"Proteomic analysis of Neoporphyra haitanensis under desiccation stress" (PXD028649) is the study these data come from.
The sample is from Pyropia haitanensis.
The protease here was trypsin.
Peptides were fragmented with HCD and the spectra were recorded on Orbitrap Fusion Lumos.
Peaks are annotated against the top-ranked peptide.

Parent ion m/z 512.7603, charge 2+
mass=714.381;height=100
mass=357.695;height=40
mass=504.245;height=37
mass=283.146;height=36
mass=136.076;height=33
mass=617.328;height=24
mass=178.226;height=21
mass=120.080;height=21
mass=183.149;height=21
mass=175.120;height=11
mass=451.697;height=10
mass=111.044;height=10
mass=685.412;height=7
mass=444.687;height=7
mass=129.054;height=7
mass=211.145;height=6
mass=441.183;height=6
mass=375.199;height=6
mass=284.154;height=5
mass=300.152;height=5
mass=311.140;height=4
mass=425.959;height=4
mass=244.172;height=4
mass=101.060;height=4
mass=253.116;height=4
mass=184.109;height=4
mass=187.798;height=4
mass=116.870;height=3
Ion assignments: 714.381 (y6), 357.695 (y6^2), 504.245 (y4), 283.146 (a2), 136.076 (imm Y), 617.328 (y5), 120.080 (imm F), 183.149 (int. PI-28), 175.120 (y1), 211.145 (int. PI), 375.199 (y3), 311.140 (b2)
Suggested sequence: FYPIEAER, 99%
Elemental formula: C48H69N11O14
Intensity explained: 77%
Residues the ladder does not order: F1-Y2, A6-E7